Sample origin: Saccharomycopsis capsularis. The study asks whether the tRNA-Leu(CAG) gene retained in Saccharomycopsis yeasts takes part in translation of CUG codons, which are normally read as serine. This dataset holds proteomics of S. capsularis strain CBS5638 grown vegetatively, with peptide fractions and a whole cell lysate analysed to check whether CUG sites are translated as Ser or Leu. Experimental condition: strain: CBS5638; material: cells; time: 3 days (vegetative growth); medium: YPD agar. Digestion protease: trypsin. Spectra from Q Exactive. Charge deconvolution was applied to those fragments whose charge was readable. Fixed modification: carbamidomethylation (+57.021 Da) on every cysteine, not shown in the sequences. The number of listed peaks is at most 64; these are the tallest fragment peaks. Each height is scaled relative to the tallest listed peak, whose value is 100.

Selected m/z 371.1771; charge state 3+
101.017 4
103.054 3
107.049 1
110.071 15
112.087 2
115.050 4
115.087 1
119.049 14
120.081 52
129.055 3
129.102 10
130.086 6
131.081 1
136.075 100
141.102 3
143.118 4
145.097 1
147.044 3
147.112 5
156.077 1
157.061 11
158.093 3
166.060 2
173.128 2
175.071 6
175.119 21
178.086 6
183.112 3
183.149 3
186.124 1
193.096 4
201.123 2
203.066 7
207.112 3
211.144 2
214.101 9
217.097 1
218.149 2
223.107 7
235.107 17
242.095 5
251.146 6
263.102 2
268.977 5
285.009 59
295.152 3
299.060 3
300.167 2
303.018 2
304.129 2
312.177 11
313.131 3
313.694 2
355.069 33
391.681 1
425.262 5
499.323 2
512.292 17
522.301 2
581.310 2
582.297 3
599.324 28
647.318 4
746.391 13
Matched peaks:
136.075	imm. Y
120.081	imm. F
599.324	y5
175.119	y1
235.107	internal FS
512.292	y4
110.071	imm. H
746.391	y6
157.061	internal SS-18
312.177	y2
203.066	internal SD
223.107	a2
175.071	internal SS
425.262	y3
183.112	internal SL-18
295.152	y2-17
158.093	y1-17
207.112	internal FS-28
582.297	y5-17
263.102	internal DF
300.167	y5^2
112.087	imm. R-17
201.123	internal SL
581.310	y5-18
173.128	internal SL-28
217.097	internal FS-18
Suggested sequence: YSDFSSLHR
P(correct): 0.99
Elemental formula: C49H70N14O16
Monoisotopic mass: 1110.5094 Da
Precursor error: +0.0 ppm
Intensity explained: 60%
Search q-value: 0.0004
Protein match: threonine--tRNA ligase (DASC09_060890, A0AAV5QXB7)
Location: 194-202
Order taken from the database: Y1-D3